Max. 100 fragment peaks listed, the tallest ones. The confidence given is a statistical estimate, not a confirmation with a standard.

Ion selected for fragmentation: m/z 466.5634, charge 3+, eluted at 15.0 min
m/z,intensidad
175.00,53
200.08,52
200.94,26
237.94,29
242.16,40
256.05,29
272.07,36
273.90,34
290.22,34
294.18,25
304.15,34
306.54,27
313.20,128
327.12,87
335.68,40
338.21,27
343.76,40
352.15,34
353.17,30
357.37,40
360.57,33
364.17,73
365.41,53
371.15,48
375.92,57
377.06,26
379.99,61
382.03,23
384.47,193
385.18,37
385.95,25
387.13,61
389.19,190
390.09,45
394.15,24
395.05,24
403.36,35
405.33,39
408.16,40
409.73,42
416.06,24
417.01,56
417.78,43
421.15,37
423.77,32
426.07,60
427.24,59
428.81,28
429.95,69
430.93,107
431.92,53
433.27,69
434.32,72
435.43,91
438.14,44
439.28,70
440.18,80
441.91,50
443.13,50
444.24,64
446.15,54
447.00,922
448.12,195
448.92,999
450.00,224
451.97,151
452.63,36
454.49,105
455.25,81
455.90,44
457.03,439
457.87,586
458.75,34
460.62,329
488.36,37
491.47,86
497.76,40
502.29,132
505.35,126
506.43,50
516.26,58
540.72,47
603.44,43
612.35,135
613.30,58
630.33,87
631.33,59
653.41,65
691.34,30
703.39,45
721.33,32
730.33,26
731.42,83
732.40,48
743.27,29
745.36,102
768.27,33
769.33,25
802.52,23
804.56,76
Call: TREEHDQLVDR
Certainty: almost certain, 99%
Modified residues: none; Formula: C56H92N20O22; Theoretical neutral mass: 1396.6695 Da; Backbone bonds with an ion: 7 of 10; Residues the ladder does not order: T1-E3, D10-R11
Marked peaks:
448.92  b7²⁺
460.62  precursor-H2O³⁺
384.47  b6²⁺
389.19  y3
612.35  b10²⁺ or y5-H2O
502.29  y4
505.35  b8²⁺
745.36  y6
327.12  b5²⁺
630.33  y5
387.13  b3
516.26  b4
390.09  y3 isotope
290.22  y2
768.27  b6

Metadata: The sample was digested using trypsin. The experiment used CID for fragmentation. Expect fragment mass errors of up to 0.5 m/z.